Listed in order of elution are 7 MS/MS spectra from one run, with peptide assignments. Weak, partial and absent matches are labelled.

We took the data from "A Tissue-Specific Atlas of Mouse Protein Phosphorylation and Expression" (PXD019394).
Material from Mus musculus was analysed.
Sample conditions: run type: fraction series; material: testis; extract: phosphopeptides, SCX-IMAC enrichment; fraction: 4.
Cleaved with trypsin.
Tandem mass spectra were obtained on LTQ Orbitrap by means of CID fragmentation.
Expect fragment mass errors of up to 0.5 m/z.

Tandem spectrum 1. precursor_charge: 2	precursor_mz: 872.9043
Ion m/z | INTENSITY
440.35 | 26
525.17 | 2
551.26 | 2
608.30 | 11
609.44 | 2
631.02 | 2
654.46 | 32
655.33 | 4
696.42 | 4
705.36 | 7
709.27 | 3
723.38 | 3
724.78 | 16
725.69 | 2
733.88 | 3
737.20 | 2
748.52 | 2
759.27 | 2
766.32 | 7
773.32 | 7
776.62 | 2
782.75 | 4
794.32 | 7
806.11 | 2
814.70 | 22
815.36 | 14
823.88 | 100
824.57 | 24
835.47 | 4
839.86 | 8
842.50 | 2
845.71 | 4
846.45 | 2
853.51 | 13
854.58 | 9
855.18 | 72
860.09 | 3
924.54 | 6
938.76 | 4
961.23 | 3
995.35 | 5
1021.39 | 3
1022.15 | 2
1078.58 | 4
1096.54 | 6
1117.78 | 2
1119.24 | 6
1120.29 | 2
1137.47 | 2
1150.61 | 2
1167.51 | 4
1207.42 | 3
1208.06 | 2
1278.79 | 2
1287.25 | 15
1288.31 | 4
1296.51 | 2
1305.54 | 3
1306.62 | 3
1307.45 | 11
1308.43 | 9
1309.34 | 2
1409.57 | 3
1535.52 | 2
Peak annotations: {"440.35": "y4+", "608.30": "y6+ +PA", "709.27": "y7+ +T", "766.32": "y8+ +G", "853.51": "y9+ +S", "924.54": "y10+ +A", "995.35": "y11+ +A", "1096.54": "y12+ +T", "1167.51": "y13+ +A", "1409.57": "y15+ +NQ", "705.36": "y15++", "733.88": "y16++ +G", "1137.47": "b12+", "1305.54": "b14+ +PA", "748.52": "y8-H2O+", "835.47": "y9-H2O+", "1078.58": "y12-H2O+", "724.78": "y16-H2O++", "551.26": "b6-H3PO4+", "723.38": "b8-H3PO4+", "794.32": "b9-H3PO4+", "961.23": "b10-H2O+", "1207.42": "b14-H3PO4+", "823.88": "p-H3PO4++", "609.44": "y6+ M+1", "854.58": "y9+ M+1"}
Rank 1: T[Phospho]PGNQATAASGTPAPPAR
Estimated probability: 0.99
Mods: phosphorylation on T1; Explained intensity: 47%; Organism: Mus musculus; Precursor neutral mass: 1743.794 Da; Residues whose order the peaks leave open: T1-P2, N4-Q5, P13-A14, P15-R18

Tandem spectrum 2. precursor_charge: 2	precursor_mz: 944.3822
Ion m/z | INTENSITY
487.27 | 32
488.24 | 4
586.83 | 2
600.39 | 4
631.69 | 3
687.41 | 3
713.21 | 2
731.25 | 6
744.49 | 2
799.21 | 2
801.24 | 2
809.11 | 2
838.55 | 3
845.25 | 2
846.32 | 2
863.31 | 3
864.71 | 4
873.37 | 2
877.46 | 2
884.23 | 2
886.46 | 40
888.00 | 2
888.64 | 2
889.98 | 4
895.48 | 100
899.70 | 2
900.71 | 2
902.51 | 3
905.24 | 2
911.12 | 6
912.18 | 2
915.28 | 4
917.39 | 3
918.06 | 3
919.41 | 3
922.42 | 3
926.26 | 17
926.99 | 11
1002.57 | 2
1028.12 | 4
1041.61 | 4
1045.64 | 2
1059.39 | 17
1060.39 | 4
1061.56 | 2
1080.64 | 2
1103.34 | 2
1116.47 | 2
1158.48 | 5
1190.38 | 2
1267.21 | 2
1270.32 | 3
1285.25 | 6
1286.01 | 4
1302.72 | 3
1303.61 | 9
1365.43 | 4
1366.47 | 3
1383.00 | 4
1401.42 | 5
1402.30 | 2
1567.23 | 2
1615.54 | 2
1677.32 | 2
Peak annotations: {"487.27": "y4+", "600.39": "y5+ +L", "687.41": "y6+ +S", "744.49": "y7+ +G", "1002.57": "y11+", "1059.39": "y12+ +G", "1158.48": "y13+ +V", "1302.72": "y15+ +GS", "886.46": "b10+", "1401.42": "b17+", "1041.61": "y12-H2O+", "838.55": "y19-H3PO4++", "731.25": "b9-H3PO4+", "845.25": "b11-H3PO4+", "926.26": "b11-NH3+", "902.51": "b12-H3PO4+", "1103.34": "b15-H3PO4+", "1190.38": "b16-H3PO4+", "1270.32": "b16-H2O+", "1303.61": "b17-H3PO4+", "1615.54": "b20-H3PO4+", "915.28": "a11+", "1116.47": "a14+", "895.48": "p-H3PO4++", "1060.39": "y12+ M+1", "1402.30": "b17+ M+1"}
Rank 1: GGGS[Phospho]C[Carbamidomethyl]SGSVGGGGSGSLPSQR
Estimated probability: 0.45
Not ruled out: GGGSC[Carbamidomethyl]S[Phospho]GSVGGGGSGSLPSQR [0.30]; GGGSC[Carbamidomethyl]SGS[Phospho]VGGGGSGSLPSQR [0.20]
Same sequence; the site is what is uncertain.
Organism: Mus musculus; Precursor neutral mass: 1886.750 Da

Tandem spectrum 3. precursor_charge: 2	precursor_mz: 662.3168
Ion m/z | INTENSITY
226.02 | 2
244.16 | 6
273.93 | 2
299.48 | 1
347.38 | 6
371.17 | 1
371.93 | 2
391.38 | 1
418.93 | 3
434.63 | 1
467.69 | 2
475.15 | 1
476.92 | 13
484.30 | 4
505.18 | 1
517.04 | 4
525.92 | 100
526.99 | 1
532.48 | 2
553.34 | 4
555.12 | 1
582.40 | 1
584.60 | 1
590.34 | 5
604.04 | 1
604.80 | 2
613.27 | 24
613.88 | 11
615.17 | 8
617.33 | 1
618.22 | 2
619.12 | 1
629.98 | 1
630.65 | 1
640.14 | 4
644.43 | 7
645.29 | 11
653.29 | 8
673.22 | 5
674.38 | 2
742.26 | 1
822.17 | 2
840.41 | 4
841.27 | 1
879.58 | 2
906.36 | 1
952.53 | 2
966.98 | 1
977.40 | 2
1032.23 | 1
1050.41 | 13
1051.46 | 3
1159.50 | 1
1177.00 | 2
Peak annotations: {"347.38": "y3+ +TVK", "673.22": "y6+ +PTQ", "840.41": "y7+ +S[Phospho]", "1050.41": "y9+ +PL", "525.92": "y9++", "590.34": "y10++ +E", "484.30": "b5+", "952.53": "y9-H3PO4+", "476.92": "y9-H3PO4++", "553.34": "b6-H3PO4+", "613.27": "p-H3PO4++", "653.29": "p-H2O++", "674.38": "y6+ M+1", "841.27": "y7+ M+1", "1051.46": "y9+ M+1"}
Rank 1: SGEPLS[Phospho]PTQTVK
Estimated probability: 0.90
Mods: phosphorylation on S6; Explained intensity: 66%; Organism: Mus musculus; Precursor neutral mass: 1322.619 Da; Residues whose order the peaks leave open: S1-G2, P4-L5, P7-Q9, T10-K12

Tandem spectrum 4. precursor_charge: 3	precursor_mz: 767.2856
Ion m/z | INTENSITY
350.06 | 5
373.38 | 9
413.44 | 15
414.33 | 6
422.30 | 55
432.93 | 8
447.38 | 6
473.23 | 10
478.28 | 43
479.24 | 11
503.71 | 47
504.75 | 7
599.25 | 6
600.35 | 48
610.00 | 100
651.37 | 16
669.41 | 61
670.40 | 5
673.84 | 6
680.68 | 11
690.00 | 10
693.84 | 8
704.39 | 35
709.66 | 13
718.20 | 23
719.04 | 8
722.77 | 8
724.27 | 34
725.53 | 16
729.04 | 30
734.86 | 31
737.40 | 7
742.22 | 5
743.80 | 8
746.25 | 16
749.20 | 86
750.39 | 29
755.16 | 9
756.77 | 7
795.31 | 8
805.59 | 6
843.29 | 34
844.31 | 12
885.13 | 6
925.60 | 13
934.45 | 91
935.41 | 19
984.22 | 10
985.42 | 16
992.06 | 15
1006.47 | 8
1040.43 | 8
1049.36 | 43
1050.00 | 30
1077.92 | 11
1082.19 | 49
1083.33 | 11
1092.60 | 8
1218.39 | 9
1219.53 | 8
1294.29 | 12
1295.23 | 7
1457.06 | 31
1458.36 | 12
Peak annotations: {"478.28": "y4+", "746.25": "y6+ +ST[Phospho]", "843.29": "y7+ +P", "422.30": "y7++", "1006.47": "y8+ +Y", "503.71": "y8++", "1218.39": "y10+ +PD", "610.00": "y10++", "722.77": "y12++ +PQ", "805.59": "y13++ +S[Phospho]", "934.45": "y15++ +PC[Carbamidomethyl]", "992.06": "y16++ +D", "1049.36": "y17++ +D", "743.80": "y18+++ +M", "432.93": "b4+", "690.00": "b6+ +PC[Carbamidomethyl]", "1082.19": "b9+ +S[Phospho]PQ", "1294.29": "b11+ +PD", "756.77": "y13-H3PO4++", "1040.43": "y17-H2O++", "984.22": "b9-H3PO4+", "680.68": "b12-H3PO4++", "373.38": "y7-H3PO4++ or y6++", "729.04": "b12++ or b13-H3PO4++", "734.86": "p-H3PO4+++", "479.24": "y4+ M+1", "844.31": "y7+ M+1", "1083.33": "b9+ M+1", "1219.53": "y10+ M+1", "1295.23": "b11+ M+1"}
Rank 1: AMDDPC[Carbamidomethyl]S[Phospho]PQPDYPST[Phospho]PPHK
Estimated probability: 0.65
Not ruled out: AMDDPC[Carbamidomethyl]S[Phospho]PQPDYPS[Phospho]TPPHK [0.30]
Same sequence; the site is what is uncertain.
Organism: Mus musculus; Precursor neutral mass: 2298.835 Da

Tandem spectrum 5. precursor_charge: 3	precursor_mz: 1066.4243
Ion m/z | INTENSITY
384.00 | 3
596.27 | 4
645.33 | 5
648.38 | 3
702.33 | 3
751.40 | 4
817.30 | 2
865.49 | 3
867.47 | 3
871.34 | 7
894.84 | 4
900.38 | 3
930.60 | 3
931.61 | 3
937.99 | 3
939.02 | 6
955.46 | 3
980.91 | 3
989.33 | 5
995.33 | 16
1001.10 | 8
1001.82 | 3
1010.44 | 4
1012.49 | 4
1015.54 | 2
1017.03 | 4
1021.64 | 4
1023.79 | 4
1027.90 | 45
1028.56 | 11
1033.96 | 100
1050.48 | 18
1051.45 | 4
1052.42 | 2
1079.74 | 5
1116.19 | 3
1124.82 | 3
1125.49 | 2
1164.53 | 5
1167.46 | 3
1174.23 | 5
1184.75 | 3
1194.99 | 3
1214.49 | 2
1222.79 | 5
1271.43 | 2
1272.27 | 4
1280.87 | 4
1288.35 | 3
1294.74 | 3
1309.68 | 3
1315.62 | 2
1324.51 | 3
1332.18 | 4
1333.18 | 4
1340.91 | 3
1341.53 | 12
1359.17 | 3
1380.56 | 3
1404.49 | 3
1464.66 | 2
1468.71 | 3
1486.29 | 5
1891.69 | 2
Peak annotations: {"648.38": "y5+", "1288.35": "y10+", "751.40": "y12++ +NV", "930.60": "y15++ +KET", "995.33": "y16++ +E", "384.00": "b4+", "955.46": "b17++", "1167.46": "b20++ +S[Phospho]KE", "1333.18": "b23++ +DTD", "702.33": "y12-H3PO4++", "1010.44": "y17-H3PO4++", "1050.48": "y17-H2O++", "1033.96": "p-H3PO4+++"}
Rank 1: [Gln->pyro-Glu]-QSNAS[Phospho]SDVEVEEKETNVS[Phospho]KEDTDQEEK
Estimated probability: 0.35
Not ruled out: [Gln->pyro-Glu]-QSNASS[Phospho]DVEVEEKETNVS[Phospho]KEDTDQEEK [0.20]; [Gln->pyro-Glu]-QS[Phospho]NASSDVEVEEKETNVS[Phospho]KEDTDQEEK [0.15]; [Gln->pyro-Glu]-QSNAS[Phospho]SDVEVEEKETNVSKEDT[Phospho]DQEEK [0.10]; something unlisted [0.20]
Same sequence; the site is what is uncertain.
Organism: Mus musculus; Precursor neutral mass: 3196.251 Da

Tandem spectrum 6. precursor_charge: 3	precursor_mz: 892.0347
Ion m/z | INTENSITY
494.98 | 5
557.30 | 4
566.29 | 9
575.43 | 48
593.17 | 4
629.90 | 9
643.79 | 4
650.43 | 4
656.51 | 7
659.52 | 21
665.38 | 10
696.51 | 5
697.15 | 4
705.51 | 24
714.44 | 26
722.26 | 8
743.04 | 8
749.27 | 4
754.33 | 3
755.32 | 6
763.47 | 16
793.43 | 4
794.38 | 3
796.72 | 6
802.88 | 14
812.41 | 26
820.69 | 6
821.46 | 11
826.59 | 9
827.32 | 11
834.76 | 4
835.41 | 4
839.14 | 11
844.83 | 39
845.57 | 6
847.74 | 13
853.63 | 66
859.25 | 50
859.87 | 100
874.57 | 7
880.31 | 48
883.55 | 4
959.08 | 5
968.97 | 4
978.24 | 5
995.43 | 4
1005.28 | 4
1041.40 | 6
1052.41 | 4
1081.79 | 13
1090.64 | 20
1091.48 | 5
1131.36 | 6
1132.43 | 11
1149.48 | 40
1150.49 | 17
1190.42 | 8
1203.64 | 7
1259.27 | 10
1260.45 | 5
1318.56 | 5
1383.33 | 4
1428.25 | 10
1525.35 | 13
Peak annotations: {"593.17": "y5+", "722.26": "y6+ +E", "793.43": "y7+ +A", "995.43": "y9+ +TT", "1052.41": "y10+ +G", "1149.48": "y11+ +P", "575.43": "y11++", "659.52": "y13++ +PA", "743.04": "y14++ +S[Phospho]", "835.41": "y16++ +NA", "1090.64": "y20++", "1005.28": "b8+", "1190.42": "b10+ +NA", "1525.35": "b13+ +S[Phospho]PA", "763.47": "b13++", "826.59": "y16-H2O++", "714.44": "b13-H3PO4++", "754.33": "b13-H2O++", "802.88": "y22+++ or b14-H2O++", "1132.43": "y11-NH3+ or b21-H2O++", "859.87": "p-H3PO4+++", "1150.49": "y11+ M+1"}
Rank 1: TS[Phospho]PEPQRENAS[Phospho]PAPGTTAEEAMSR
Estimated probability: 0.90
Not ruled out: T[Phospho]SPEPQRENAS[Phospho]PAPGTTAEEAMSR [0.10]
Same sequence; the site is what is uncertain.
Mods: phosphorylation on S2 and phosphorylation on S11; Explained intensity: 44%; Organism: Mus musculus; Precursor neutral mass: 2673.082 Da; Residues whose order the peaks leave open: T1-E4, P5-E8, N9-A10, P12-A13, E20-R24

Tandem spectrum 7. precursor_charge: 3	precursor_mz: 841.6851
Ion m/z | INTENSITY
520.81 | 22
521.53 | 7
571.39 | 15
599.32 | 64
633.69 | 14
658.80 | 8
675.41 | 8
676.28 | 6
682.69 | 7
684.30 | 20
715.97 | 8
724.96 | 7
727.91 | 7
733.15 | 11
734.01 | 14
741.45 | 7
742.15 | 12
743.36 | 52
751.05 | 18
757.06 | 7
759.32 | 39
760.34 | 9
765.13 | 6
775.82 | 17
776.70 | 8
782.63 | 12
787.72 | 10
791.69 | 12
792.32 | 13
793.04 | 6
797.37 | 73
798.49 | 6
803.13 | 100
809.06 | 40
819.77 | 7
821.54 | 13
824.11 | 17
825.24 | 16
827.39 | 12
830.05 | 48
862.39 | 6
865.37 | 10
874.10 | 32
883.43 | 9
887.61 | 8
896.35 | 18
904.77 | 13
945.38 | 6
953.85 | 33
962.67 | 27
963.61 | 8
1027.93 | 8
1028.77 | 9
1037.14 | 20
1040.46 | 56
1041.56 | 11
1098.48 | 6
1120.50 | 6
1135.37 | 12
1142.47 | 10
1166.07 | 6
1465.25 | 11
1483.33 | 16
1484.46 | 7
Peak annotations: {"599.32": "y5+", "759.32": "y6+ +C[Carbamidomethyl]", "1040.46": "y9+ +PAL", "520.81": "y9++", "571.39": "y10++ +T", "1037.14": "y18++", "1135.37": "y20++ +PV", "757.06": "y20+++", "1483.33": "b13+", "1027.93": "y18-H2O++", "682.69": "b12-H2O++", "953.85": "b17-H2O++", "1166.07": "b21-H2O++", "874.10": "y16-H3PO4++ or b16-H2O++", "962.67": "b18-H3PO4++ or b17++", "809.06": "p-H3PO4+++", "760.34": "y6+ M+1", "1041.56": "y9+ M+1", "1484.46": "b13+ M+1"}
Rank 1: SS[Phospho]PVNNHSS[Phospho]PSQTPALC[Carbamidomethyl]PPETR
Estimated probability: 0.45
Not ruled out: SS[Phospho]PVNNHS[Phospho]SPSQTPALC[Carbamidomethyl]PPETR [0.10]; SS[Phospho]PVNNHSSPS[Phospho]QTPALC[Carbamidomethyl]PPETR [0.10]; S[Phospho]SPVNNHSS[Phospho]PSQTPALC[Carbamidomethyl]PPETR [0.05]; something unlisted [0.30]
Same sequence; the site is what is uncertain.
Precursor neutral mass: 2522.033 Da